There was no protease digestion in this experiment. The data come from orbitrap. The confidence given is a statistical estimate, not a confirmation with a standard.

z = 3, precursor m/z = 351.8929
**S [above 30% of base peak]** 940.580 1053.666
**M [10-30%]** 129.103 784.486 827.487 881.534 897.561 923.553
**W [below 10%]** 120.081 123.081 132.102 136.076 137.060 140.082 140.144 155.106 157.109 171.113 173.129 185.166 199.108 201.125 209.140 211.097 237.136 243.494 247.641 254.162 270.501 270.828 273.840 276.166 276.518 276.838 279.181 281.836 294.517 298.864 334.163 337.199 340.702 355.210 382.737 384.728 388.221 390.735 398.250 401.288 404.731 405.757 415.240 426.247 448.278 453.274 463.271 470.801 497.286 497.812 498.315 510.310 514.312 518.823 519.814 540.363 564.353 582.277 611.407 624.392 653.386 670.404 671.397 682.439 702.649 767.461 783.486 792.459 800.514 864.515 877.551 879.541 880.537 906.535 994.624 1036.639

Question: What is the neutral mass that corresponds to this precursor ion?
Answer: Taking the proton mass 1.00728 off the m/z and then multiplying by 3 gives 1052.657 Da.

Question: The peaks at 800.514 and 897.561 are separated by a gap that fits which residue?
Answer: The residue mass of proline (P) is 97.053, which matches the gap of 97.047.

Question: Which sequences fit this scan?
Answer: RPTAARRLL (high, 99%)

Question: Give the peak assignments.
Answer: y1 at 132.102, b2-NH3 at 237.136, b2 at 254.162, b3-H2O at 337.199, b3 at 355.210, a4 at 398.250, y3 at 401.288, b4 at 426.247, b8-NH3++ at 453.274, b5 at 497.286, y4-NH3 at 540.363, b6 at 653.386, y6-NH3 at 682.439, y7-NH3 at 783.486, b7-NH3 at 792.459, y7 at 800.514, y8-NH3 at 880.537, y8 at 897.561, prec at 1053.666

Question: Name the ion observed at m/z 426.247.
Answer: That's b4 at m/z 426.247, in other words the first 4 residues (RPTA), charge 1+.

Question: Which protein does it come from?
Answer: Neurogenic locus notch homolog protein 4 (NOTCH4, Q99466), residues 1646 to 1654.